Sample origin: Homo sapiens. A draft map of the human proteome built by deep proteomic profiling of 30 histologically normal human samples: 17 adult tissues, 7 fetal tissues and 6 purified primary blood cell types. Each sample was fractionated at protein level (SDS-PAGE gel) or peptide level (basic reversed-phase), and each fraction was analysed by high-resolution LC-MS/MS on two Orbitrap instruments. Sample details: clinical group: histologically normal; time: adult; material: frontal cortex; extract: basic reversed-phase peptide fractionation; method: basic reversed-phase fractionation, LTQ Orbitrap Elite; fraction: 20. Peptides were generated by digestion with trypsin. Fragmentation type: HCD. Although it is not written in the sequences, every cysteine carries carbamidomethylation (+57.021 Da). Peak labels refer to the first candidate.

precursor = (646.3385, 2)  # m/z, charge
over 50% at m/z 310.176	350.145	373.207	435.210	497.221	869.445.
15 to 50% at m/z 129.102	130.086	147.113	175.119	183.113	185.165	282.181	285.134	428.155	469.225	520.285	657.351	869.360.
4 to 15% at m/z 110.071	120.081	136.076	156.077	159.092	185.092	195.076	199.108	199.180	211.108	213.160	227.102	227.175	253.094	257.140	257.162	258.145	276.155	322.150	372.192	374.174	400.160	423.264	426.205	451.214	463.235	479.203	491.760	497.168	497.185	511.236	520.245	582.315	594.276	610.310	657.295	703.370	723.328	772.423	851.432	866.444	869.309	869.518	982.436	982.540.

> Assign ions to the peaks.
| m/z | ion |
|---|---|
| 373.207 | y3 |
| 350.145 | internal PDH |
| 435.210 | y7^2 |
| 310.176 | b3 |
| 147.113 | y1 |
| 129.102 | y1-H2O |
| 282.181 | a3 |
| 130.086 | y1-NH3 |
| 183.113 | a2 |
| 491.760 | y8^2 |
| 276.155 | y2 |
| 258.145 | y2-H2O |
| 110.071 | immonium H |
| 426.205 | y7-H2O^2 |
| 120.081 | immonium F |
| 400.160 | internal DHF |
| 211.108 | b2 |
| 582.315 | y10-NH3^2 |
| 423.264 | b4 |

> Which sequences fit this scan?
- [Gln->pyro-Glu]-QVVLPDHFPEK | 99%

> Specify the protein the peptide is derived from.
BTB/POZ domain-containing protein KCTD16 (KCTD16, Q68DU8), residues 93 to 103.

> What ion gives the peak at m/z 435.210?
m/z 435.210 corresponds to y7^2, i.e. the last 7 residues (PDHFPEK), charge 2+.

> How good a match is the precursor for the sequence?
The calculated m/z is 646.3377, so the error is +1.2 ppm.

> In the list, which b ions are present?
b2, b3 and b4.